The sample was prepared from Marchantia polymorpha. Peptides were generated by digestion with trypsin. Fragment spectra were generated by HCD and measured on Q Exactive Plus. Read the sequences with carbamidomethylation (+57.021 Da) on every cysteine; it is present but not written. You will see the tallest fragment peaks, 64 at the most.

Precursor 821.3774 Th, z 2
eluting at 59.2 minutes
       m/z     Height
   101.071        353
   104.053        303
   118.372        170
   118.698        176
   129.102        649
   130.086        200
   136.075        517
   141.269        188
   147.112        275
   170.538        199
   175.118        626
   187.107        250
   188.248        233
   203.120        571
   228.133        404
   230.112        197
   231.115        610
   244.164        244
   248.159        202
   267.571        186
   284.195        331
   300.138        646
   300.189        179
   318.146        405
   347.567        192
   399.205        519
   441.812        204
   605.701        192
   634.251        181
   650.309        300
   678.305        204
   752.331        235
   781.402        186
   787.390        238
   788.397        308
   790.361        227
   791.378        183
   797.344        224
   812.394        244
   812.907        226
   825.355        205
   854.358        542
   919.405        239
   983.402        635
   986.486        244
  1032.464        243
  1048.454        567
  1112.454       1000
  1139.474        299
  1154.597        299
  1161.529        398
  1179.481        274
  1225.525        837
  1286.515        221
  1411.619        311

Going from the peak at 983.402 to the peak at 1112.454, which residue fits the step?
The gap is 129.052, which matches glutamate (E), residue mass 129.043.

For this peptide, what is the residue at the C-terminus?
Arginine (R).

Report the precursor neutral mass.
Subtract 1.00728 from the m/z and multiply the result by 2: 1640.740 Da.

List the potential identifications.
MVSVLEEGM[+15.9949]SASTER, near certain

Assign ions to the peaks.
{"1112.454": "y10", "1225.525": "y11", "300.138": "b3-H2O", "983.402": "y9", "175.118": "y1", "231.115": "b2", "203.120": "a2", "1048.454": "y10-CH4SO", "854.358": "y8", "399.205": "b4-H2O", "318.146": "b3", "1161.529": "y11-CH4SO", "1411.619": "y13", "788.397": "b7", "104.053": "imm. M", "650.309": "y6", "187.107": "int. VS", "919.405": "y9-CH4SO", "790.361": "y8-CH4SO", "797.344": "y7", "300.189": "int. SVL"}

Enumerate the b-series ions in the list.
b2, b3 and b7.